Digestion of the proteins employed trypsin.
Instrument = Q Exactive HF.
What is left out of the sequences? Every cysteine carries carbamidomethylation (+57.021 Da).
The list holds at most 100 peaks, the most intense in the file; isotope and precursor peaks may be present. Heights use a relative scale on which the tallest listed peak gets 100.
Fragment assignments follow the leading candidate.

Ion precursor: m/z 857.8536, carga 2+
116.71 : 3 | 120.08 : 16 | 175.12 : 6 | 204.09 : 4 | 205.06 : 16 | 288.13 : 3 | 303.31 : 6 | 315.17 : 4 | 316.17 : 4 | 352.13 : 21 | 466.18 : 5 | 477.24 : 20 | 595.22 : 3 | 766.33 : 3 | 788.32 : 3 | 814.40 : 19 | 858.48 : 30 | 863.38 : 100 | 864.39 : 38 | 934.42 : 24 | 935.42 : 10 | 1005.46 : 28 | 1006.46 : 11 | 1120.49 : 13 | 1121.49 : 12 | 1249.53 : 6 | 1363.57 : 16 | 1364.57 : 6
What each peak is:
y1: 175.12
y4: 477.24
y8: 863.38
y9: 934.42
y10: 1005.46
y11: 1120.49
y12: 1249.53
y13: 1363.57
b2: 205.06
b3: 352.13
b4: 466.18
b5: 595.22
b3-CH4SO: 288.13
b8-CH4SO: 788.32
Imm-F: 120.08
y8 iso1: 864.39
y9 iso1: 935.42
y10 iso1: 1006.46
y11 iso1: 1121.49
y13 iso1: 1364.57
Suggested sequence: M[Oxidation]GFNEDAAP[Oxidation]ASDSNTR (low)